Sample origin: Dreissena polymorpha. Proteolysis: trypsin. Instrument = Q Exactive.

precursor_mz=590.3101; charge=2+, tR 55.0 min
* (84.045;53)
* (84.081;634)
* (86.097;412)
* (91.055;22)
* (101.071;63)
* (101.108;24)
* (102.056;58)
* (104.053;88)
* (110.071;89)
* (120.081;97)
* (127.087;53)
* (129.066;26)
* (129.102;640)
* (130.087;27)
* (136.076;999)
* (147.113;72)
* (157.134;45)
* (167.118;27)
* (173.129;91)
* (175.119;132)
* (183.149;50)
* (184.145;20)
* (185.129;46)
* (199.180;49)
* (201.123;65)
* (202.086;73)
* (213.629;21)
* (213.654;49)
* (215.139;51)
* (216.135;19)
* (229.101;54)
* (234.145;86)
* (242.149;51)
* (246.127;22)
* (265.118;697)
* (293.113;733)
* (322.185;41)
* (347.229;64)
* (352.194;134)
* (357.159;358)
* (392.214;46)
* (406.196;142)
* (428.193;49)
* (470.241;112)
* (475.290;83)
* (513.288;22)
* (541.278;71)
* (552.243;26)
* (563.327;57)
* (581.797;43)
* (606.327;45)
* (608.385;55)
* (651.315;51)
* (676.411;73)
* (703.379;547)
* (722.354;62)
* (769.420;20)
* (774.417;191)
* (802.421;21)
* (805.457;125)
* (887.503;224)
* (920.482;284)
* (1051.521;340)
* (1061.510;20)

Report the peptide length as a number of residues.
10 amino acid residues.

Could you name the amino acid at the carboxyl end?
K (lysine).

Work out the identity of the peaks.
84.045 → imm. E-H2O
84.081 → imm. K-NH3
86.097 → imm. L/I
101.071 → imm. Q
101.108 → imm. K
102.056 → imm. E
104.053 → imm. M
129.102 → y1-H2O
130.087 → y1-NH3
136.076 → imm. Y
147.113 → y1
157.134 → internal LA-CO
173.129 → internal IS-CO
185.129 → internal LA
201.123 → internal IS
216.135 → y2-H2O
229.101 → internal PM
234.145 → y2
242.149 → internal QI
265.118 → a2
293.113 → b2
347.229 → y3
352.194 → y6²⁺
357.159 → internal PMQ
406.196 → b3
428.193 → internal APMQ
470.241 → internal PMQI
475.290 → y4
581.797 → prec-NH3²⁺
606.327 → y5
703.379 → y6
774.417 → y7
887.503 → y8

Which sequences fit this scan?
YELAPMQISK - 99%

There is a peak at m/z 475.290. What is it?
The ion y4 gives the peak at m/z 475.290; it corresponds to the last 4 residues (QISK), charge 1+.

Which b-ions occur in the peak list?
b2 and b3.

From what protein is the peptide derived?
SAM-dependent MTase RsmB/NOP-type domain-containing protein (DPMN_169396, A0A9D4IC68), residues 494 to 503.

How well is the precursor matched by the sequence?
Calc. m/z 590.3075, error +4.3 ppm.